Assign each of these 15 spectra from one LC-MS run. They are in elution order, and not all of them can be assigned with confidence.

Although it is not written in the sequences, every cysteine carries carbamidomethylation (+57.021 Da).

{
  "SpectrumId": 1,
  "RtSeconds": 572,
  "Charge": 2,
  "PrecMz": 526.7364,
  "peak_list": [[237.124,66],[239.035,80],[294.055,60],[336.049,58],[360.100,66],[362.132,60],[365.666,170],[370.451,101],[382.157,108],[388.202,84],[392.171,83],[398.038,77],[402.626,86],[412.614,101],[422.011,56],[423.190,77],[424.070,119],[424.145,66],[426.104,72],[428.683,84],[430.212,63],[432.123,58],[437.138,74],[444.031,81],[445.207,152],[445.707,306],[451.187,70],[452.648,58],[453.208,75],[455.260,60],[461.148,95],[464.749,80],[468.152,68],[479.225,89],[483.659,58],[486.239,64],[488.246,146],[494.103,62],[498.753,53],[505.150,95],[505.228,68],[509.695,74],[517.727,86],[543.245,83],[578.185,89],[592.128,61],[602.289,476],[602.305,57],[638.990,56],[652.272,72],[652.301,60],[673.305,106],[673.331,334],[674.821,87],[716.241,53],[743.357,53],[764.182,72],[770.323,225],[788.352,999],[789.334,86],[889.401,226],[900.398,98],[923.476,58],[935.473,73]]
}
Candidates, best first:
  YTN(deam)ANTPDR 0.99
Molecular formula: C43H65N13O18 | Precursor mass error: +1.1 ppm | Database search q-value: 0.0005 | Protein: Chymotrypsinogen A (P00766) | Precursor neutral mass: 1051.458 Da
What each peak is: a2+ (237.124), b3-H2O+ (362.132), a4+ (423.190), y8++ (445.207), b4+ (451.187), y4+ (488.246), p-H2O++ (517.727), y5+ (602.289), y6+ (673.331), y7+ (788.352), y8+ (889.401)

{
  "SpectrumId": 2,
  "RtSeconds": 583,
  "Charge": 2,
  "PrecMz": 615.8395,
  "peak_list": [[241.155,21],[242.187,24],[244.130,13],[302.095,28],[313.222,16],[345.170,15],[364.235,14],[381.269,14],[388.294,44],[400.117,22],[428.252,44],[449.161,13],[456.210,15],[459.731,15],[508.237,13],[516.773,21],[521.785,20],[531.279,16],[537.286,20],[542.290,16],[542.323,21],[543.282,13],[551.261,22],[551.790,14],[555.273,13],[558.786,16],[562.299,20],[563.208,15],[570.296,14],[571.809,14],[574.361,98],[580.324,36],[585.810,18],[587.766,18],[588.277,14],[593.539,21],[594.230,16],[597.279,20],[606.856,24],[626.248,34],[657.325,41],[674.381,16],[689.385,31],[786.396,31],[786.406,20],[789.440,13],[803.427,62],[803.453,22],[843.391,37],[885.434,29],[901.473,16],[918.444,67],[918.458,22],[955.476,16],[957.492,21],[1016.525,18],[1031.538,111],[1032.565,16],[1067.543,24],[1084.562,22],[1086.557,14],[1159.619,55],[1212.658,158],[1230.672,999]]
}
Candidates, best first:
  AKLDNN(deam)ADLKK 0.98
Molecular formula: C52H91N15O19 | Precursor mass error: +2.3 ppm | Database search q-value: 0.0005 | Protein: Isocitrate dehydrogenase [NADP] (BruAb1_1204, Q57CU2) | Precursor neutral mass: 1229.664 Da
What each peak is: b3+ (313.222), y3+ (388.294), b4+ (428.252), y8++ (459.731), b5+ (542.290), y10-NH3++ (571.809), y5+ (574.361), y10++ (580.324), b6+ (657.325), y6+ (689.385), y7-NH3+ (786.396), y7+ (803.427), b8+ (843.391), y8+ (918.458), y9+ (1031.538), b10-NH3+ (1067.543), b10+ (1084.562), y10+ (1159.619), p+ (1230.672)

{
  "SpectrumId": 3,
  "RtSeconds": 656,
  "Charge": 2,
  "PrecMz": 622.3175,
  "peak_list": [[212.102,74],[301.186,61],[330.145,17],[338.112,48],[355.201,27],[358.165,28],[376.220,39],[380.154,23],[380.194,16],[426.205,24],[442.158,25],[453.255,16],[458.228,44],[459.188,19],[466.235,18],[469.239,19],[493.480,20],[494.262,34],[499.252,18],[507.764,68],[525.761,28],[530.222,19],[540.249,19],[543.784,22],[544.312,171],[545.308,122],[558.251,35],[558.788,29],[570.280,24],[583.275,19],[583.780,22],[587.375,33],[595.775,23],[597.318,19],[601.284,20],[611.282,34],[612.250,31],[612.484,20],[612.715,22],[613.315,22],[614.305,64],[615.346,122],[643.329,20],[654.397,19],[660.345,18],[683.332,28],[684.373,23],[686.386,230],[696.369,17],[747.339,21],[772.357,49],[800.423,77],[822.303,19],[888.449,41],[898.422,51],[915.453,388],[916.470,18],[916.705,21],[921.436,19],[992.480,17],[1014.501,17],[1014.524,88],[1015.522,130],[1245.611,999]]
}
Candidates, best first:
  ASAVN(deam)NAAPAAASK 0.90
  ASAVNN(deam)AAPAAASK 0.10
Molecular formula: C51H86N16O20 | Precursor mass error: +0.0 ppm | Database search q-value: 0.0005 | Protein: Succinate dehydrogenase flavoprotein subunit (sdhA, Q57AZ4) | Precursor neutral mass: 1242.620 Da
What each peak is for the leading candidate: b3-H2O+ (212.102), y4+ (376.220), b5-H2O+ (426.205), y10++ (458.228), y11-NH3++ (499.252), y11++ (507.764), b6-H2O+ (540.249), y6+ (544.312), b6+ (558.251), b7-H2O+ (611.282), p-H2O++ (613.315), y7+ (615.346), y8+ (686.386), y9+ (800.423), y10-NH3+ (898.422), y10+ (915.453), b11-H2O+ (921.436), b12-H2O+ (992.480), y11+ (1014.524)

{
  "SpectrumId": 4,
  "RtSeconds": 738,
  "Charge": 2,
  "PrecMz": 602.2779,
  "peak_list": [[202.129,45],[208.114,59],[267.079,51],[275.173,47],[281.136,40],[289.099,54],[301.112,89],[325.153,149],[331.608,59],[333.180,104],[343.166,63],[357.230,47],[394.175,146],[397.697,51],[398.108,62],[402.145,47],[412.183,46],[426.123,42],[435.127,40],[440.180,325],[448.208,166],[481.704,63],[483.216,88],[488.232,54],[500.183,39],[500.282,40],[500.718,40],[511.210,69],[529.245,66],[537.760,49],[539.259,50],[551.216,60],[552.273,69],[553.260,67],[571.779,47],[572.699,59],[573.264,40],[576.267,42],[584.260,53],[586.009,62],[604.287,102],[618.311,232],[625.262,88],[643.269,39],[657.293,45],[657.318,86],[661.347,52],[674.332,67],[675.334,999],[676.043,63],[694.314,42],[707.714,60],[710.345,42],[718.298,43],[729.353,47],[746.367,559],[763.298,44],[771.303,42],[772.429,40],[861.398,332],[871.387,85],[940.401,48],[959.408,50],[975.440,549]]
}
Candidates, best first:
  EVNDAGGIN(deam)GEK 0.99
Molecular formula: C48H78N14O22 | Precursor mass error: -0.2 ppm | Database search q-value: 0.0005 | Protein: Leu/Ile/Val-binding protein homolog 1 (BruAb1_1767, Q57B99) | Precursor neutral mass: 1202.541 Da
What each peak is: b3-H2O+ (325.153), y3+ (333.180), b3+ (343.166), b4-H2O+ (440.180), y4+ (448.208), y10++ (488.232), b5-H2O+ (511.210), y11-NH3++ (529.245), y11++ (537.760), y6+ (618.311), b7-H2O+ (625.262), b7+ (643.269), y7-H2O+ (657.318), y7+ (675.334), y8-NH3+ (729.353), y8+ (746.367), y9+ (861.398), b9+ (871.387), y10+ (975.440)

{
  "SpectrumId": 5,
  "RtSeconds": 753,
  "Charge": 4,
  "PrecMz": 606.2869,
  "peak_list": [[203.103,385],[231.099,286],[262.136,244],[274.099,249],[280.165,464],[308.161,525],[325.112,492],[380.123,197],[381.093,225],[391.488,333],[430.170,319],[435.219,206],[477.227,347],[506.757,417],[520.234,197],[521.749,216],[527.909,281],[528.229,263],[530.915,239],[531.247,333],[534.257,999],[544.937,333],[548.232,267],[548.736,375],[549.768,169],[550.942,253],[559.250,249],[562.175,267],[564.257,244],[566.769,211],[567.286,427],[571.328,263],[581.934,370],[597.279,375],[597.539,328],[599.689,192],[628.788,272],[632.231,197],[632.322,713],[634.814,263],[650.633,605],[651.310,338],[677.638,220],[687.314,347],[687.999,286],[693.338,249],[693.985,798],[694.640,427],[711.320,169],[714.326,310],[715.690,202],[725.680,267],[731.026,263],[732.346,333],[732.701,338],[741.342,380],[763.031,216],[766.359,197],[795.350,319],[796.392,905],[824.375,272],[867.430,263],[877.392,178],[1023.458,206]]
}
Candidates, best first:
  ETLEYHHDKHHQAYVTN(deam)GNK 0.60
  ETLEYHHDKHHQAYVTNGN(deam)K 0.15
Precursor neutral mass: 2421.118 Da
What each peak is for the leading candidate: a2+ (203.103), b2+ (231.099), y6-H2O++ (308.161), y5+ (534.257), y10++ (566.769), b14+++ (597.279), y16+++ (650.633), b11++ (714.326), y7+ (796.392), y8+ (867.430)

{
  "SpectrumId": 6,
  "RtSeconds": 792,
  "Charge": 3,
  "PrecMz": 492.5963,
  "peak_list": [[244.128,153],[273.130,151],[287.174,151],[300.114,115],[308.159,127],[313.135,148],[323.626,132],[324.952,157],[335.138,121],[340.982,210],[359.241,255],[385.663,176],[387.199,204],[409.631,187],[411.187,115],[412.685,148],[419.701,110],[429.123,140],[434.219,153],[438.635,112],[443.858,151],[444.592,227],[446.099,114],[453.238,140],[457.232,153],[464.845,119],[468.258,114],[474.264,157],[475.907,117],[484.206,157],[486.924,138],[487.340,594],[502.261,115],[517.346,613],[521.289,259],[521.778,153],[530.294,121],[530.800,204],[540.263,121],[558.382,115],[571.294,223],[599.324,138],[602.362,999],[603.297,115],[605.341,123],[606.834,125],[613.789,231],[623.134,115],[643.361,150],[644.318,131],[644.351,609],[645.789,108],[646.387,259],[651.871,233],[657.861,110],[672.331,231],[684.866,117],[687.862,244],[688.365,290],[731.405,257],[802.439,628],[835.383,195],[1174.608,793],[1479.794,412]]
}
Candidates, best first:
  TSLDEKAEN(deam)ALRK 0.99
Molecular formula: C61H106N18O24 | Precursor mass error: +2.9 ppm | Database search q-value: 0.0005 | Protein: DUF1269 domain-containing protein (BruAb2_0845, Q577E7) | Precursor neutral mass: 1474.767 Da
What each peak is: p-NH3+++ (486.924), y4+ (487.340), y9-H2O++ (521.289), y9-NH3++ (521.778), y9++ (530.294), y5+ (602.362), y11++ (644.351), y12++ (687.862), y12++ 13C (688.365), y6+ (731.405), y7+ (802.439), y10+ (1174.608)

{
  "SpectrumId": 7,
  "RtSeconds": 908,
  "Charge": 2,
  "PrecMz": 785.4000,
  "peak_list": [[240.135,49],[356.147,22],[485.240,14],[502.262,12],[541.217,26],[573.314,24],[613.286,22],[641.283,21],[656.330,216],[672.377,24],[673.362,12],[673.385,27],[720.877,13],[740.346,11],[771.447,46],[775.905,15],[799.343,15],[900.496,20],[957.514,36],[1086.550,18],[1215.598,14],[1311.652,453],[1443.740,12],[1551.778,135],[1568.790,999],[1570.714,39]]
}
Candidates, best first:
  EKPQ(deam)EGEVVAAGAGAR 0.90
Molecular formula: C65H108N20O25 | Precursor mass error: +3.8 ppm | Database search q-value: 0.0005 | Protein: Co-chaperonin GroES (groES, P0CB34) | Precursor neutral mass: 1568.785 Da
What each peak is: b2-H2O+ (240.135), y6-NH3+ (485.240), y7+ (573.314), b5+ (613.286), y8+ (672.377), y15++ (720.877), y9+ (771.447), b7+ (799.343), y10+ (900.496), y11+ (957.514), y12+ (1086.550), y13+ (1215.598)

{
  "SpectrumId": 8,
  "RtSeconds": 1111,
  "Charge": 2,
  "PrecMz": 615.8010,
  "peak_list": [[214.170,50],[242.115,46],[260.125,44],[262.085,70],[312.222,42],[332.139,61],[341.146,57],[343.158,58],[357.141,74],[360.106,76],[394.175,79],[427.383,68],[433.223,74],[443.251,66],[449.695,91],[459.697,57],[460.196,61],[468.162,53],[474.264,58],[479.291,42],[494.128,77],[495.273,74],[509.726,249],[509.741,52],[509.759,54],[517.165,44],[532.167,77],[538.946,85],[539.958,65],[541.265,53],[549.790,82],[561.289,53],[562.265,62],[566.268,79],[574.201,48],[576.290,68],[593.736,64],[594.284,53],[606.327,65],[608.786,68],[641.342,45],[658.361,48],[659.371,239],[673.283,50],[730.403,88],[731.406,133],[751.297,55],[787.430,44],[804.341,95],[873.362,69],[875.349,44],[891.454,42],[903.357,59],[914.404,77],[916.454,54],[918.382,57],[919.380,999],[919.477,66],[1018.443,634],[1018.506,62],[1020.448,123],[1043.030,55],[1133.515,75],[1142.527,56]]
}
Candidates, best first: no peptide assigned
Precursor neutral mass: 1229.587 Da

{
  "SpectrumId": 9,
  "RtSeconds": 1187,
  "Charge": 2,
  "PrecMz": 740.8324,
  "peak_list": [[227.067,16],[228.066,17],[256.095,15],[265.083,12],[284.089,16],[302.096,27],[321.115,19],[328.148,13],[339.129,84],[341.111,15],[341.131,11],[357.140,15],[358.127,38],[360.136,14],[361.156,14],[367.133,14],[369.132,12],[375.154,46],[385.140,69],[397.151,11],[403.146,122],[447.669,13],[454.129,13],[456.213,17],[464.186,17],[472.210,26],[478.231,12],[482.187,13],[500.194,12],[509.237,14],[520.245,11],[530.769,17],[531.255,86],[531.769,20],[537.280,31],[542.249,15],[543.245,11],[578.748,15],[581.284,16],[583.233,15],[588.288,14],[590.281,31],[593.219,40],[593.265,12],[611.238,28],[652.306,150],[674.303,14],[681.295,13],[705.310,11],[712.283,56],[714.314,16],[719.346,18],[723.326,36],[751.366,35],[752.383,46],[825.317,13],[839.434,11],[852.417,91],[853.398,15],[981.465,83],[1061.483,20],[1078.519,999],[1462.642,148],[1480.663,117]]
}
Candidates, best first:
  EDGTPETVDQYAR 0.99
Molecular formula: C61H93N17O26 | Precursor mass error: +1.7 ppm | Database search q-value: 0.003 | Protein: Cytochrome c1 (BruAb1_1530, Q57BX6) | Precursor neutral mass: 1479.650 Da
What each peak is: b2-H2O+ (227.067), b3-H2O+ (284.089), b3+ (302.096), TPE internal (328.148), b4-H2O+ (385.140), b4+ (403.146), b5-H2O+ (482.187), b5+ (500.194), y4-NH3+ (520.245), y9-NH3++ (531.255), y4+ (537.280), y10-H2O++ (581.284), y10++ (590.281), b6-H2O+ (611.238), y5+ (652.306), b7-H2O+ (712.283), y6+ (751.366), y7+ (852.417), y8+ (981.465), y9-NH3+ (1061.483), y9+ (1078.519)

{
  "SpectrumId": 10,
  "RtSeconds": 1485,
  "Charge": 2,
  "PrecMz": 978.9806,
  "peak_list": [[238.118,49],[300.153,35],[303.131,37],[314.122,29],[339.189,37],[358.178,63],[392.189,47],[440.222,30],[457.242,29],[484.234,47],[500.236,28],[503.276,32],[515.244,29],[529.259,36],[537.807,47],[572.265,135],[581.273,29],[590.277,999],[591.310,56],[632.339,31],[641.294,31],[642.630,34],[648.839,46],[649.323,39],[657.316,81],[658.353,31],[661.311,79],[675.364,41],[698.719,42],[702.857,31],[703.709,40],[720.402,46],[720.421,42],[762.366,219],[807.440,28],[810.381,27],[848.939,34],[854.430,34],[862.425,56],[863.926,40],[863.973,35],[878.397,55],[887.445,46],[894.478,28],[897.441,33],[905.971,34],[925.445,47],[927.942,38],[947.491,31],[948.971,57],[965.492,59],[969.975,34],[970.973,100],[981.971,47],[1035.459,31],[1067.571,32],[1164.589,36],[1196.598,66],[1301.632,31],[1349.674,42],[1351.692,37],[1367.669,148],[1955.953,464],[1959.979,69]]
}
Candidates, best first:
  AIAEHVVSSATQ(deam)TAPTGTSGA 0.90
Molecular formula: C81H133N23O33 | Precursor mass error: +1.5 ppm | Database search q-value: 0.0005 | Protein: DUF1269 domain-containing protein (BruAb2_0845, Q577E7) | Precursor neutral mass: 1955.947 Da
What each peak is: GTSG internal (303.131), y7-H2O+ (572.265), y7+ (590.277), y8+ (661.311), b7+ (720.402), y9+ (762.366), b8+ (807.440), b18++ (862.425), y19-NH3++ (878.397), b9+ (894.478), b19-NH3++ (897.441), b20-H2O++ (925.445), b10-H2O+ (947.491), b10+ (965.492), p-H2O++ (969.975), b14-H2O+ (1349.674), b14+ (1367.669)

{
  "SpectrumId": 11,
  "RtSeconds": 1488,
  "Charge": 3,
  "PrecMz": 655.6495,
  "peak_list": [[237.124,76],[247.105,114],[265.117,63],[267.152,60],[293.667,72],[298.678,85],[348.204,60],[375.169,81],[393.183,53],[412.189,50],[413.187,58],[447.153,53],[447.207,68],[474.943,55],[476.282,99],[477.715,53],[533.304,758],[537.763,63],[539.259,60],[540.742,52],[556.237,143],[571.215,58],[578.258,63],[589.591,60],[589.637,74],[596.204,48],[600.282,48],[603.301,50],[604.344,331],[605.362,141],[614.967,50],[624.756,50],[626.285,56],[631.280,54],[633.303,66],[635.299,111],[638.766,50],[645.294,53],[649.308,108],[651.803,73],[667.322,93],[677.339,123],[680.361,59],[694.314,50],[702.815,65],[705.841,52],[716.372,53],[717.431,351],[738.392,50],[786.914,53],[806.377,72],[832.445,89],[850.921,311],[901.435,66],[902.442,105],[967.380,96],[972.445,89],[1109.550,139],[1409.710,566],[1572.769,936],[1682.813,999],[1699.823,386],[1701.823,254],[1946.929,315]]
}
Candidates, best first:
  YTQYGN(deam)KNYDLAGTTVR 0.90
Molecular formula: C86H129N23O30 | Precursor mass error: -0.5 ppm | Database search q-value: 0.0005 | Protein: 25 kDa outer-membrane immunogenic protein (omp25, Q44664) | Precursor neutral mass: 1963.927 Da
What each peak is: a2+ (237.124), b2-H2O+ (247.105), b2+ (265.117), y5++ (267.152), y6-H2O++ (293.667), b3-H2O+ (375.169), b3+ (393.183), y4+ (476.282), y5+ (533.304), b4+ (556.237), y6+ (604.344), b10++ (624.756), y7+ (717.431), y8+ (832.445), y15++ (850.921), y16++ (901.435), y10+ (1109.550), y13+ (1409.710), y14+ (1572.769), y15-H2O+ (1682.813)

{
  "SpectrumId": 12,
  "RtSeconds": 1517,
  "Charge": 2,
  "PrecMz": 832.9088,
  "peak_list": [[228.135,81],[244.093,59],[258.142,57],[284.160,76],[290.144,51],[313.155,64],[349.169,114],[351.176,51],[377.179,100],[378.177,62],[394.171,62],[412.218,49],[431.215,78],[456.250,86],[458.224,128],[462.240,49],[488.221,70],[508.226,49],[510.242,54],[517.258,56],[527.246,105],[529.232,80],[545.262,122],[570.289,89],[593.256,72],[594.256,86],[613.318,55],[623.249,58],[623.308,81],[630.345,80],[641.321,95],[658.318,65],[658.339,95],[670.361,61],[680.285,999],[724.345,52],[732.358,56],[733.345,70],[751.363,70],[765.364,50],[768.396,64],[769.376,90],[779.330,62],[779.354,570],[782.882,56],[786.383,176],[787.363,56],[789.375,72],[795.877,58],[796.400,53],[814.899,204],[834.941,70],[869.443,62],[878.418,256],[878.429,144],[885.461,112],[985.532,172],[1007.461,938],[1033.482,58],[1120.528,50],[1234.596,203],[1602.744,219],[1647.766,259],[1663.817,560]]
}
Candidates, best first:
  VTTQNIEVVSTDSDR isolated at M+1 0.45
  VTTQ(deam)NIEVVSTDSDR 0.40
Protein: Large ribosomal subunit protein uL3 (rplC, Q57CQ8) | Precursor neutral mass: 1663.803 Da (M+1 peak)
What each peak is for the leading candidate: NI internal (228.135), b3-H2O+ (284.160), y2+ (290.144), y3+ (377.179), b4-H2O+ (412.218), b5-NH3+ (527.246), y5+ (593.256), y5+ 13C (594.256), y6+ (680.285), y13++ (732.358), b7-H2O+ (768.396), b7-NH3+ (769.376), y7+ (779.354), y14++ (782.882), y8+ (878.418), b8+ (885.461), y9+ (1007.461), y10+ (1120.528), y11+ (1234.596), p+ (1663.817)

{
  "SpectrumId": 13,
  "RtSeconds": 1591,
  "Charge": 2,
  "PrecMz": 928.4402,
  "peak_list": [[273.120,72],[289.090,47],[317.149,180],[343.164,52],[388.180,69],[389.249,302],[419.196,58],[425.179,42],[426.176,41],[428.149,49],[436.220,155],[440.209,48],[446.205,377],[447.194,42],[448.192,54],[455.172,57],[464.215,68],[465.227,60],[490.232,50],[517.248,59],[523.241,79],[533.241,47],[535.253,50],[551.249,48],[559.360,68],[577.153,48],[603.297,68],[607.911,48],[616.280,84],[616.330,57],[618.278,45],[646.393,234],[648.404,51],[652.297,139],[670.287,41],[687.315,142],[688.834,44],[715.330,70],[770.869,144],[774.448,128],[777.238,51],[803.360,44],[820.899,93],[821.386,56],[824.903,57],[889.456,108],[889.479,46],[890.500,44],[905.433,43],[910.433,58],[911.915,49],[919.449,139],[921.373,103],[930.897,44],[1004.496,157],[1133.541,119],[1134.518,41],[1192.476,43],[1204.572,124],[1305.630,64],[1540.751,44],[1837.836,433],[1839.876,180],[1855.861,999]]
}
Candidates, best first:
  SQTFSTAEDN(deam)QSAVTIR 0.98
Molecular formula: C76H122N22O32 | Precursor mass error: +3.4 ppm | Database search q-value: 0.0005 | Protein: Chaperone protein DnaK (dnaK, Q57AD7) | Precursor neutral mass: 1854.866 Da
What each peak is: b3+ (317.149), y3+ (389.249), a4+ (436.220), b4-H2O+ (446.205), b4-NH3+ (447.194), b4+ (464.215), b5-H2O+ (533.241), b5+ (551.249), y5+ (559.360), y6+ (646.393), b6+ (652.297), y7+ (774.448), y15++ (820.899), y8+ (889.479), p-H2O++ (919.449), y9+ (1004.496), y10+ (1133.541), b11-H2O+ (1192.476), y11+ (1204.572), y12+ (1305.630)

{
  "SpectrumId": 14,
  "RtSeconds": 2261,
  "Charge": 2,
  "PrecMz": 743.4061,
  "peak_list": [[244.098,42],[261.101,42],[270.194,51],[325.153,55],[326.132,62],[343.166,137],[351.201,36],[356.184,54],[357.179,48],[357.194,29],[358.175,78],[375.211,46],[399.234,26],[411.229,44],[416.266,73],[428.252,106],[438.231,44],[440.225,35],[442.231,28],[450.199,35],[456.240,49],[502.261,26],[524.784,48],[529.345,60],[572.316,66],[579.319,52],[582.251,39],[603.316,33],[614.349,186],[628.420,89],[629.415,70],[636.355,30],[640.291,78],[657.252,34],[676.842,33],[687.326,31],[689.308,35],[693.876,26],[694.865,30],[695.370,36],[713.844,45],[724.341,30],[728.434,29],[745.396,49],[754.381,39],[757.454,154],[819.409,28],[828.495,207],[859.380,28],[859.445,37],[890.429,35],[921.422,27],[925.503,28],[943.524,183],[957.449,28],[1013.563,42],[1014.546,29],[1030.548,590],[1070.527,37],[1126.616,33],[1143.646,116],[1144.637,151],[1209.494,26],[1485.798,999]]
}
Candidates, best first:
  VN(deam)QLSDAEVLQIR 0.85
Molecular formula: C63H108N18O23 | Precursor mass error: +9.5 ppm | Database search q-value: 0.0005 | Protein: Small ribosomal subunit protein uS13 (rpsM, Q57CT0) | Precursor neutral mass: 1484.798 Da
What each peak is: y2-H2O+ (270.194), b3-H2O+ (325.153), b3-NH3+ (326.132), b3+ (343.166), N(deam)QL internal (357.179), y3-NH3+ (399.234), y3+ (416.266), a4+ (428.252), b4-H2O+ (438.231), b4+ (456.240), y4+ (529.345), y10++ (572.316), y5+ (628.420), y11++ (636.355), b6-H2O+ (640.291), y12++ (693.876), y6+ (757.454), y7+ (828.495), y8-H2O+ (925.503), y8+ (943.524), b9+ (957.449), y9+ (1030.548), b10+ (1070.527), y10-NH3+ (1126.616), y10+ (1143.646), p+ (1485.798)

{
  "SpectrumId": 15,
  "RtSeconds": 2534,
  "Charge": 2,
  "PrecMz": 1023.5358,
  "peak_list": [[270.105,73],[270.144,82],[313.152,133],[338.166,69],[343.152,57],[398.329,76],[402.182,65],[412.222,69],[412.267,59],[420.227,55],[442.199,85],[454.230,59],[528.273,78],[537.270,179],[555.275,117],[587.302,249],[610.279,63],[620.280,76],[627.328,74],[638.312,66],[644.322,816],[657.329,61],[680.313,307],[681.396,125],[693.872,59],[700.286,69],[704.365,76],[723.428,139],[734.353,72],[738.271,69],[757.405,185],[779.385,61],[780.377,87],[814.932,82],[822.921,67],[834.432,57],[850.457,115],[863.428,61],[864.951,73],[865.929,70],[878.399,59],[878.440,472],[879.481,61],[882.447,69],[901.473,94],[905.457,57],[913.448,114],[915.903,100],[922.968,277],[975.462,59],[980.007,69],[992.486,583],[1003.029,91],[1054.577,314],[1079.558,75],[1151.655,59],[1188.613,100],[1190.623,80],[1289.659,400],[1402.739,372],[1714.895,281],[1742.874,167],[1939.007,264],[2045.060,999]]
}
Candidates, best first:
  KFESGMVVNPVTIGPDATLA 0.90
Molecular formula: C91H148N22O29S | Precursor mass error: +3.3 ppm | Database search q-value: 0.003 | Protein: Inosine-5'-monophosphate dehydrogenase (guaB, Q577G1) | Precursor neutral mass: 2045.057 Da
What each peak is: NPVT internal (412.222), y6+ (587.302), y7+ (644.322), b6+ (680.313), y8+ (757.405), b7+ (779.385), b17-NH3++ (863.428), b8+ (878.440), b18-H2O++ (913.448), b9-NH3+ (975.462), b9+ (992.486), y11+ (1054.577), b11+ (1188.613), b12+ (1289.659), b13+ (1402.739), b17+ (1742.874), b19-H2O+ (1939.007)

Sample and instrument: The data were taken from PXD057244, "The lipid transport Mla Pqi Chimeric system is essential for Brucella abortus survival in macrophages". The sample derives from Brucella abortus. Experimental condition: material: cell lysate; extract: Strep-tag affinity pull-down of MpcA (MagStrep XT beads). Peptides were produced with trypsin as the protease. The instrument was timsTOF Pro.